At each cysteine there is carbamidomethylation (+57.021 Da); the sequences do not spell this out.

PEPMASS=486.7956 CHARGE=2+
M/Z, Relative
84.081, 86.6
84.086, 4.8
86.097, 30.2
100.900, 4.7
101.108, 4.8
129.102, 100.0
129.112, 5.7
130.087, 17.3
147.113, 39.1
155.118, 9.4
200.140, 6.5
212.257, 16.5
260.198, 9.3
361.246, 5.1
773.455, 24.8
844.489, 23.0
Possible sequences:
- KAANGGLTIK | confident
Elemental formula: C42H77N13O13
Theoretical neutral mass: 971.5764 Da
Error: +0.3 ppm
Order taken from the database: A3-L7
Assignments: 147.113 [y1], 260.198 [y2], 361.246 [y3], 773.455 [y8], 844.489 [y9], 200.140 [b2], 129.102 [y1-H2O], 130.087 [y1-NH3], 101.108 [a1], 84.081 [imm(K-NH3)], 86.097 [imm(L/I)]

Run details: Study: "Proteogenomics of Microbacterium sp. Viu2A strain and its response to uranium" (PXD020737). Source organism: Microbacterium sp. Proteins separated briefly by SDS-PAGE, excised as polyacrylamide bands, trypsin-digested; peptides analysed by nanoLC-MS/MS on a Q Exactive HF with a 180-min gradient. Conditions of this sample: strain: Viu2A. Proteins were subjected to digestion with trypsin. Spectrometer: Q Exactive HF.